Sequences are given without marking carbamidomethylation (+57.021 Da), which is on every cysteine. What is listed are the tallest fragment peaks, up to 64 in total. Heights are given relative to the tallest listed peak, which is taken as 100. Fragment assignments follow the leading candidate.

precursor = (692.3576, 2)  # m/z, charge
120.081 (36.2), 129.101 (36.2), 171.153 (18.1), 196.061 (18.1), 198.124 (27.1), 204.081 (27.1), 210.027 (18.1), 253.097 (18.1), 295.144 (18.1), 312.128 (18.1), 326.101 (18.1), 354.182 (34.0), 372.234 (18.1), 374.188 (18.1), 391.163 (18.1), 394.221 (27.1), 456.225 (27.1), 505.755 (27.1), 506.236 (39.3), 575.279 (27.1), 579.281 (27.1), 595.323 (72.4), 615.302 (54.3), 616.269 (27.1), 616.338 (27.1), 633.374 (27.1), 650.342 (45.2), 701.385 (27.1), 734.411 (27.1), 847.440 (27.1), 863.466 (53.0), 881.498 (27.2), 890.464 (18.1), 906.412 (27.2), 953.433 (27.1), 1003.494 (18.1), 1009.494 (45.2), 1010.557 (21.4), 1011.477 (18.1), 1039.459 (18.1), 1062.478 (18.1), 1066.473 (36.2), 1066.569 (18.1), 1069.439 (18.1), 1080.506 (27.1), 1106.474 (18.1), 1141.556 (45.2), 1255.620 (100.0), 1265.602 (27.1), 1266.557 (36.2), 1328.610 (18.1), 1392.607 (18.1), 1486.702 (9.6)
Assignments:
633.374	y(5)
863.466	y(7)
1255.620	y(10)
374.188	b(3)
120.081	immonium F
Top hit: KNMFETPFLTR, probability 99%
Modifications: none; Share of listed intensity explained: 15%; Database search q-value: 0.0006; Neutral mass: 1382.701 Da; Residues whose order the peaks leave open: N2-M3, E5-T6, P7-R11

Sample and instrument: Organism: Sus scrofa domesticus. The sample: material: spermatozoa. Protein cleavage by trypsin. Spectra were acquired on TripleTOF 5600.